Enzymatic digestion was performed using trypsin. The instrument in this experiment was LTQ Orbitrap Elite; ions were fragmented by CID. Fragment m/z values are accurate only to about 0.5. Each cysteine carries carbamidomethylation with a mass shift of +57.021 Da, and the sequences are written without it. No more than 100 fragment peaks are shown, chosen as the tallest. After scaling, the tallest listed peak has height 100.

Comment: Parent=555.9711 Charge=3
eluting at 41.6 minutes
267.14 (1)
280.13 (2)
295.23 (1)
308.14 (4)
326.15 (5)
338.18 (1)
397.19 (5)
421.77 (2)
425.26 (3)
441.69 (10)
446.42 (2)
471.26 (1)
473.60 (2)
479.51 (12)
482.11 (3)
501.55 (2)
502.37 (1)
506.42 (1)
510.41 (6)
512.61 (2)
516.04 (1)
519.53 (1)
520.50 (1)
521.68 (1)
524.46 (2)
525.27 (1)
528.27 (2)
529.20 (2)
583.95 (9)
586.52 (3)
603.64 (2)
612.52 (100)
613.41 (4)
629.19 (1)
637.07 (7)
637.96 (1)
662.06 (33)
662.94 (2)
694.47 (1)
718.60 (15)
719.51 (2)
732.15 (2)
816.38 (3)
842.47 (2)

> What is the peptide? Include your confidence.
ETIVGFQTDKPFKR
Estimated confidence: 99%

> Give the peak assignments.
326.15: b3-H2O | 425.26: b4-H2O | 441.69: y11+++ | 446.42: y7++ | 479.51: y12+++ | 510.41: y8++ | 583.95: y9++ | 612.52: y10++ | 662.06: y11++ | 718.60: y12++

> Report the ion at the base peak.
m/z 612.52 represents y10++, namely the last 10 residues (GFQTDKPFKR), charge 2+.

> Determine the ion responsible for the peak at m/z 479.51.
The ion y12+++ accounts for m/z 479.51: the last 12 residues (IVGFQTDKPFKR), charge 3+.